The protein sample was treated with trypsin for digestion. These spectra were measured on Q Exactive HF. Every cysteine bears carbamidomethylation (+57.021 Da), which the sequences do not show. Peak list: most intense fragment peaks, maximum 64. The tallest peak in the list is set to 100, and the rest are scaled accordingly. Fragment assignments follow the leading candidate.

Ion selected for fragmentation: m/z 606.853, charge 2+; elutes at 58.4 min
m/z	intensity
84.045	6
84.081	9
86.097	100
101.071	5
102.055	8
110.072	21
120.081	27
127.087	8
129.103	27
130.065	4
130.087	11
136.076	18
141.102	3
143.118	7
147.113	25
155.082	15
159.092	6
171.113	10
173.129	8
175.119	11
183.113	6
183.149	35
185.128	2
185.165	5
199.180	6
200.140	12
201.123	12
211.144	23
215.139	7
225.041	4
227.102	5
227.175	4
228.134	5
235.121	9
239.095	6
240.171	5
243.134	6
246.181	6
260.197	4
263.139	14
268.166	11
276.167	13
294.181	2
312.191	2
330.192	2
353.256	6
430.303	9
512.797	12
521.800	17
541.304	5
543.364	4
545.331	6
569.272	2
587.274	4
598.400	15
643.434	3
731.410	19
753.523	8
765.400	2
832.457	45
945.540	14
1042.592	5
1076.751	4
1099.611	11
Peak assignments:
- y1, 147.11
- y2, 246.18
- y4, 430.30
- y5, 545.33
- y6, 731.41
- y7, 832.46
- y8, 945.54
- y9, 1042.59
- y9(2+), 521.80
- y10, 1099.61
- b2, 171.11
- b3, 268.17
- y1-18, 129.10
- y1-17, 130.09
- y9-18(2+), 512.80
- y10-18(2+), 541.30
- b7-18, 765.40
- a2, 143.12
- a3, 240.17
- internal GP-28, 127.09
- internal GP, 155.08
- internal PL-28, 183.15
- internal AI, 185.13
- internal PL, 211.14
- internal LT, 215.14
- internal PLT-18, 294.18
- internal PLT, 312.19
- imm K-17, 84.08
- imm L/I, 86.10
- imm W, 159.09
Shortlist:
  IGPLTWDAIVK (confidence 0.50)
  IGPLTWDALVK (confidence 0.50)